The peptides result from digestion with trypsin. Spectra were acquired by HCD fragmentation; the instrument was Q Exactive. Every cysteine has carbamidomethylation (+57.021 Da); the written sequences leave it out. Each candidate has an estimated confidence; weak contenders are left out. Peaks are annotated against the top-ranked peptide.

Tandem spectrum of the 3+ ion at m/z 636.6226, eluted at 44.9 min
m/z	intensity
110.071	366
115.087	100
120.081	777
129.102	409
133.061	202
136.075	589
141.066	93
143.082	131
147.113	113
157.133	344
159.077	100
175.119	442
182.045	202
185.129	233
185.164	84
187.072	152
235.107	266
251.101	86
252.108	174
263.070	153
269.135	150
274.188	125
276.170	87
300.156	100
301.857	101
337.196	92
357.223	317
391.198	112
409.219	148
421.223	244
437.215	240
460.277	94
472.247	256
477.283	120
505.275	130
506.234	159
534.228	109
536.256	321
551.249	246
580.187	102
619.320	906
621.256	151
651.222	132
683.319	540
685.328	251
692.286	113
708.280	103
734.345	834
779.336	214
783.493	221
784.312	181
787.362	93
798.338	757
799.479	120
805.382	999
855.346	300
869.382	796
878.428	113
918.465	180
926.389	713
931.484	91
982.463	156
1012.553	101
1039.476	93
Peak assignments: 175.12 is y1+; 274.19 is y2+; 421.22 is y3+; 536.26 is y4+; 683.32 is y5+; 798.34 is y6+; 869.38 is y7+; 982.46 is y8+; 276.17 is b2+; 391.20 is b3+; 506.23 is b4+; 621.26 is b5+; 784.31 is b6+; 855.35 is b7+; 926.39 is b8+; 1039.48 is b9+; 357.22 is y3-CH4SO+; 619.32 is y5-CH4SO+; 734.35 is y6-CH4SO+; 805.38 is y7-CH4SO+; 918.47 is y8-CH4SO+; 300.16 is int. IAD; 120.08 is imm(F); 136.08 is imm(Y)
Likeliest peptide: FKDN[+0.9840]DYAAIADFDM[+15.9949]VR
Estimated confidence: very strong, 98%
Modified residues: deamidation on N4 and oxidation on M14
Formula: C84H122N20O29S
Bond coverage: 14 of 15
Observed mass: 1906.846 Da